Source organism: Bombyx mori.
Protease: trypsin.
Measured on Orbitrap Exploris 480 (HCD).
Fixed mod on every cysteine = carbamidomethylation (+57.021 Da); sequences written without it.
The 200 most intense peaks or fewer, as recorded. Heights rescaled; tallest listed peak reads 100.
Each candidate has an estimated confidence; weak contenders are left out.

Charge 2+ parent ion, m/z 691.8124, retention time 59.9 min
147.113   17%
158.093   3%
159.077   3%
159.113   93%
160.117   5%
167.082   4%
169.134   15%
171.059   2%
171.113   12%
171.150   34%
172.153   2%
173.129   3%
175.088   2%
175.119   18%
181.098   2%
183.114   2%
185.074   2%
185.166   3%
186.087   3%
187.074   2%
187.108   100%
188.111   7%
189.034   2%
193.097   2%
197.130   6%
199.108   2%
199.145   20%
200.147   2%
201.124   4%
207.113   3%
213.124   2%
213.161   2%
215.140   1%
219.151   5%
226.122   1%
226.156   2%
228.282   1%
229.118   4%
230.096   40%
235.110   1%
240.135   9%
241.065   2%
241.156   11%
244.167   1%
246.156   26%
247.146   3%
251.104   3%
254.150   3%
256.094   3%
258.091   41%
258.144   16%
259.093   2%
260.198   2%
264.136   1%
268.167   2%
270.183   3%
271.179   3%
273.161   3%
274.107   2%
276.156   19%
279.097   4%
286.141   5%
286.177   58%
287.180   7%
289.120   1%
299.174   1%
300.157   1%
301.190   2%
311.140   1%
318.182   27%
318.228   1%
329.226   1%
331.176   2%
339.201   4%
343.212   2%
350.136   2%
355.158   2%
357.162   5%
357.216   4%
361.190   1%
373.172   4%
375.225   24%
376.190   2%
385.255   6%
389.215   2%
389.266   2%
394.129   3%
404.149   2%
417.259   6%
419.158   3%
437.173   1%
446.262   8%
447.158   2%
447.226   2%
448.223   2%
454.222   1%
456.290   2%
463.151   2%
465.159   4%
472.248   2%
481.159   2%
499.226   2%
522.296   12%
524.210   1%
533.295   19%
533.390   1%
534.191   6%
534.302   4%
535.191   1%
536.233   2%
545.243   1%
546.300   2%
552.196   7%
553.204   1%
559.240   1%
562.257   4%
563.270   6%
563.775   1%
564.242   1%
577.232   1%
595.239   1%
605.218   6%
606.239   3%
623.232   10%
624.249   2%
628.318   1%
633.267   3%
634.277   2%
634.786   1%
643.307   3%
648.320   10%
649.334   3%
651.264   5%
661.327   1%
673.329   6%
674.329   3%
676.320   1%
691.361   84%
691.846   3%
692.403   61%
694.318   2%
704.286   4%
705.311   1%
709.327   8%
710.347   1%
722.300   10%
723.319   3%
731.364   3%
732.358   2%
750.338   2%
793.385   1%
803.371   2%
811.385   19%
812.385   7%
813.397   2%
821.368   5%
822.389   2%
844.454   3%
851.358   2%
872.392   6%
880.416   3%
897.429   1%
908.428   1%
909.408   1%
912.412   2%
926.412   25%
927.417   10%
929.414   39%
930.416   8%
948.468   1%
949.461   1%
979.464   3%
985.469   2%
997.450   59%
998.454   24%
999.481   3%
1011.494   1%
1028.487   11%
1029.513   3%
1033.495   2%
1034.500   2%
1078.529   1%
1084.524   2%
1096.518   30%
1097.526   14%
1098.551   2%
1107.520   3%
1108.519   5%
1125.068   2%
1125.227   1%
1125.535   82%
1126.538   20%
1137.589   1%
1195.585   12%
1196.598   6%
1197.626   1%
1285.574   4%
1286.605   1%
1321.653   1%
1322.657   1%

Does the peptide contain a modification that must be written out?
No modifications to list.

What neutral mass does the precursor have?
It comes to 1381.610 Da, via (m/z − 1.00728) × 2.

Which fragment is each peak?
175.119 y1, 246.156 y2, 562.257 y5, 709.327 y6, 872.392 y7, 929.414 y8, 1028.487 y9, 1125.535 y10, 563.270 y10(2+), 1285.574 y11, 258.091 b2, 821.368 b7, 158.093 y1-NH3, 1107.520 y10-H2O, 1108.519 y10-NH3, 230.096 a2, 254.150 int PVG, 357.162 int CPV, 259.093 b2 iso1, 563.775 y10(2+) iso1, 930.416 y8 iso1, 1126.538 y10 iso1

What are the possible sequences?
1) PCPVGYFNSDAR, 99%

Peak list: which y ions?
y1, y2, y5, y6, y7, y8, y9, y10 and y11.

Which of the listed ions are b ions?
b2 and b7.

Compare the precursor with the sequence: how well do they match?
The calculated m/z comes out at 691.8115, for an error of +1.3 ppm.